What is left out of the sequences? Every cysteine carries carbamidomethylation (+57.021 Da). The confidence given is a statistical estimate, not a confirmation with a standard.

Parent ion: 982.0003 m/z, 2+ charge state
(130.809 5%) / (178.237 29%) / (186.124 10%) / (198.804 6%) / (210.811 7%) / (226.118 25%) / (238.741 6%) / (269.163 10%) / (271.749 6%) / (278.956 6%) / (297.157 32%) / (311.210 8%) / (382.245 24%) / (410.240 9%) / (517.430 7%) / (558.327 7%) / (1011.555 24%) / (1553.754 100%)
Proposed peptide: AGPALPGDSWGPLADNPTVK
Chance of being right: 90%
Chemical formula: C88H135N23O28; Theoretical neutral mass: 1961.9847 Da; Precursor error: +0.7 ppm; Share of listed intensity explained: 72%; Backbone bonds with an ion: 5 of 19; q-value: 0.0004; From protein: Uncharacterized protein LOC113496134 (LOC113496134, A0A7E5VRY9); Observed mass: 1961.986 Da; Order not shown by the fragments: A1-P3, P6-W10, G11-D15, N16-K20
Explained peaks: 226.12 is b3; 269.16 is a4; 297.16 is b4; 382.25 is a5; 410.24 is b5; 558.33 is y5; 1011.56 is y10; 1553.75 is y15

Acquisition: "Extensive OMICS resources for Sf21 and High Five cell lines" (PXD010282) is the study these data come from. The study's record names Spodoptera frugiperda and Trichoplusia ni. Sample details: strain: High Five; material: cells; extract: tryptic peptides, high pH reversed-phase prefractionated; method: MaxQuant Andromeda peak list, HCD FTMS. Digestion protease: trypsin. Charge deconvolution was applied to those fragments whose charge was readable.